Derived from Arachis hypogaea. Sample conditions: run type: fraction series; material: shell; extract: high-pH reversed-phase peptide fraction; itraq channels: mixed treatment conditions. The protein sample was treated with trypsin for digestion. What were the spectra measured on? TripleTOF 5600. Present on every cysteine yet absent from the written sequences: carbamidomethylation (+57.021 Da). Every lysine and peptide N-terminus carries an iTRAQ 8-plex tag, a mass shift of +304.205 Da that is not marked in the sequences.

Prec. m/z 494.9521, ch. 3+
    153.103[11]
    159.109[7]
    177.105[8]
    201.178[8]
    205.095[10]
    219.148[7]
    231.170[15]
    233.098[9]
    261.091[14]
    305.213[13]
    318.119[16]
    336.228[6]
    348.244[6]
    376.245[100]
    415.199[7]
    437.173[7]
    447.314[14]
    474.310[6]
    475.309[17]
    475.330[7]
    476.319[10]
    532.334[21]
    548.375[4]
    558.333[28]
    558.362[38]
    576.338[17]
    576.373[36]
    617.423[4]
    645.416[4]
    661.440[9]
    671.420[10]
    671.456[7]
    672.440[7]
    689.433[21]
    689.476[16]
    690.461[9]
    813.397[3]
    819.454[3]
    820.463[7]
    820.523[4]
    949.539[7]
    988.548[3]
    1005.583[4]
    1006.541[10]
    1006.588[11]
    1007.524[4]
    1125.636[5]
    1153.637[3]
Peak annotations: 231.170 (y(2)), 376.245 (b(1)), 475.309 (b(2)), 576.373 (b(3)), 689.433 (b(4)), 820.463 (b(5)), 949.539 (b(6)), 1006.541 (b(7)), 1153.637 (b(8)), 558.362 (b(3)-H2O), 671.456 (b(4)-H2O), 988.548 (b(7)-H2O), 348.244 (a(1)), 447.314 (a(2)), 548.375 (a(3)), 661.440 (a(4)), 205.095 (int. GF), 261.091 (int. ME), 305.213 (cleaved tag), 476.319 (b(2) iso1)
Candidate: AVTIMEGFVLV
Assignment confidence: secure
Mods: only the fixed ones
Share of listed intensity explained: 58%
Bonds covered: 9 of 10
Source protein: Isomerase (Ahy_A02g005207, A0A445E614)
Position in protein: 284-294
Taxon: Arachis hypogaea
Measured neutral mass: 1481.834 Da
Residues whose order the peaks leave open: L10-V11